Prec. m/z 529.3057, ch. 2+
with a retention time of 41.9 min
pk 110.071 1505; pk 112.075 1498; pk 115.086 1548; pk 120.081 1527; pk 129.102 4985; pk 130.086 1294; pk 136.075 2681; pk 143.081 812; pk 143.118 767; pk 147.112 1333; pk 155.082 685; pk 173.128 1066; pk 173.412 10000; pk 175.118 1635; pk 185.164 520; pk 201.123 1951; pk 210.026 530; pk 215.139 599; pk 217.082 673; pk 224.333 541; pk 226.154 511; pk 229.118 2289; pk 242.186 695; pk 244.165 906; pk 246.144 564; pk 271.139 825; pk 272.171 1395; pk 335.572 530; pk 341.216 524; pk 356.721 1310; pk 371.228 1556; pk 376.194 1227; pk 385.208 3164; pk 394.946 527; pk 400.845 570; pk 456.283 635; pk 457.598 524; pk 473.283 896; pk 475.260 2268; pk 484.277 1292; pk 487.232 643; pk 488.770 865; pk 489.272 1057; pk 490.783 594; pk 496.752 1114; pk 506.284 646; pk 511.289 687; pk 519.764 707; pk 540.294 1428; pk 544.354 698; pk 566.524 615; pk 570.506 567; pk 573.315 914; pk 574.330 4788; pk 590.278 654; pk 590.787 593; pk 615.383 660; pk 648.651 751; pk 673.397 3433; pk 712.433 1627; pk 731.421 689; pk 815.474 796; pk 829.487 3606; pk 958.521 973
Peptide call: VEK(+27.99)VVVSNR 90%
Modified residues: formylation on K3
Chemical formula: C45H80N14O15
Precursor mass error: +3.9 ppm
Bonds covered: 7 of 8
Protein match: Heat shock protein HSP 90-alpha (HSP90AA1, P07900)
Location: 583-591
Organism: Homo sapiens
Neutral mass: 1056.597 Da
What each peak is: 175.118 y1; 376.194 y3; 475.260 y4; 574.330 y5; 673.397 y6; 829.487 y7; 958.521 y8; 229.118 b2; 385.208 b3; 484.277 b4; 201.123 a2; 456.283 a4

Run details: The sample derives from Homo sapiens. Digestion protease: trypsin. Run on Orbitrap Fusion, fragmented with HCD.